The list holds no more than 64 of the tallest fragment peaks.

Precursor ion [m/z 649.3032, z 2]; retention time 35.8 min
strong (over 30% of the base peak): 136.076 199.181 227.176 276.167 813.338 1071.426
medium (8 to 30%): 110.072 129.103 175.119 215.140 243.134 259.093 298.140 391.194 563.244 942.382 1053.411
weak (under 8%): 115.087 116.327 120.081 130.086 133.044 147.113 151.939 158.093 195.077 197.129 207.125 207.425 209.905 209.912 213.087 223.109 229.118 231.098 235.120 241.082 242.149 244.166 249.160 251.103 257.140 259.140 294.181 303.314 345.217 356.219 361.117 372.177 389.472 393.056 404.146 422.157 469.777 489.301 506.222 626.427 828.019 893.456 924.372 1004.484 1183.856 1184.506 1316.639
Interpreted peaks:
175.12 → y_1 +R
276.17 → y_2 +T
391.19 → y_3 +D
506.22 → y_4 +D
563.24 → y_5 +G
813.34 → y_7 +YS
942.38 → y_8 +E
1071.43 → y_9 +E
1184.51 → y_10 +L
227.18 → b_2 +LL
356.22 → b_3 +E
158.09 → y_1-NH3
259.14 → y_2-NH3
924.37 → y_8-H2O
1053.41 → y_9-H2O
199.18 → a_2
215.14 → LE-CO internal
223.11 → YS-CO internal
231.10 → EE-CO internal
241.08 → EE-H2O internal
243.13 → LE internal
251.10 → YS internal
259.09 → EE internal
372.18 → LEE internal
404.15 → EEY-H2O internal
422.16 → EEY internal
136.08 → Imm-Y
Shortlist:
#1 LLEEYSGDDTR: confident, 99%
Modifications: none
Chemical formula: C54H84N14O23
Precursor error: +6.5 ppm
Bond coverage: 9 of 10
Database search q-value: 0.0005
Protein: Utrophin (Utrn, E9Q6R7)
Protein positions: 2399-2409
Species: Mus musculus
Observed mass: 1296.592 Da

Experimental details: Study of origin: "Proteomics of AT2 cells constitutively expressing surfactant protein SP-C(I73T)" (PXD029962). Species: Mus musculus. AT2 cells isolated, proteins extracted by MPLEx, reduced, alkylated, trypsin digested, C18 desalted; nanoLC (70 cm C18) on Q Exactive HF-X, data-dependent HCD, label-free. Conditions of this sample: strain: C57BL/6J; material: isolated lung alveolar type 2 cells; genotype: Sftpc I73T knock-in with Emc3 deletion in AT2 cells (I73T/CreERT;Emc3 flox/flox). The digesting enzyme was trypsin. The method of fragmentation was HCD.